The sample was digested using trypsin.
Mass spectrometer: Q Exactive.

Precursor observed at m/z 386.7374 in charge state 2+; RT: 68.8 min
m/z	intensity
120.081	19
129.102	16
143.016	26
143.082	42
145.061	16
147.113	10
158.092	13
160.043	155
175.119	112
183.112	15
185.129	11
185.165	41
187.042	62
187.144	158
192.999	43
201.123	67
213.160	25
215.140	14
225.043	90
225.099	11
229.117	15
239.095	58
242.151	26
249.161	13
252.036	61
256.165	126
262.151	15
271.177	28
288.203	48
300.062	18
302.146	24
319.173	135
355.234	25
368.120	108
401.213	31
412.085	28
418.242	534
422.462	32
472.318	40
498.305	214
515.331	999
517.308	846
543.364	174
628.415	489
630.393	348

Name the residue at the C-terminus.
Arginine, R.

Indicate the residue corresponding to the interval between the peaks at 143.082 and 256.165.
Gap of 113.083 observed, consistent with residue mass 113.084 for leucine or isoleucine (L/I).

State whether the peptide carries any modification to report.
Modified: yes (carbamylation on the N-terminus).

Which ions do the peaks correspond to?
{"y1 +R": 175.119, "y2 +S": 262.151, "y3 +G": 319.173, "y4 +V": 418.242, "y5 +V": 517.308, "y6 +I": 630.393, "b1 +[+43.0058]-V": 143.082, "b2 +I": 256.165, "b3 +V": 355.234, "y1-17": 158.092, "y3-17": 302.146, "y4-17": 401.213, "int(GS)": 145.061, "int(IV-28)": 185.165, "int(IV)": 213.160}

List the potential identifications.
  [+43.0058]-VIVVGSR - 85%

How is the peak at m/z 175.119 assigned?
Ion y1 is the peak at m/z 175.119: the last residue (R), charge 1+.

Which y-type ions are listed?
y1, y2, y3, y4, y5 and y6.

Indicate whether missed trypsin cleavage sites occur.
It has none.